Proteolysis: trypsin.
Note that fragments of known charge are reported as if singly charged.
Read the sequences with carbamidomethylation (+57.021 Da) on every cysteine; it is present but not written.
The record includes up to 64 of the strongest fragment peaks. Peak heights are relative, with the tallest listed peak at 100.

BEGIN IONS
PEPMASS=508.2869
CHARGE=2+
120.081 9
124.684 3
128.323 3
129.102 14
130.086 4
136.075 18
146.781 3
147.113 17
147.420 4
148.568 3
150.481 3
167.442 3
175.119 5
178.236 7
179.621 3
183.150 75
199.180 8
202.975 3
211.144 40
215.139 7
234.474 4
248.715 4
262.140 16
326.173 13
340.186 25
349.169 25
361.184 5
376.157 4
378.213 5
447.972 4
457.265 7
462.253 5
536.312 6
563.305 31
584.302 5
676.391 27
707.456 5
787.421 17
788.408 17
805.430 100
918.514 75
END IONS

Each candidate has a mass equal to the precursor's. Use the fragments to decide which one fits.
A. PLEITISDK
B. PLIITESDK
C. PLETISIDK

A = PLEITISDK. Matches (b and y ions) = 10 for A, 6 for B and 8 for C.

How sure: very high, 99%
Assigned peaks: 129.102 is y1-H2O+; 130.086 is y1-NH3+; 147.113 is y1+; 183.150 is a2+; 211.144 is b2+; 215.139 is int IT; 262.140 is y2+; 340.186 is b3+; 349.169 is y3+; 457.265 is int LEIT; 462.253 is y4+; 536.312 is b5-H2O+; 563.305 is y5+; 676.391 is y6+; 787.421 is y7-H2O+; 788.408 is y7-NH3+; 805.430 is y7+; 918.514 is y8+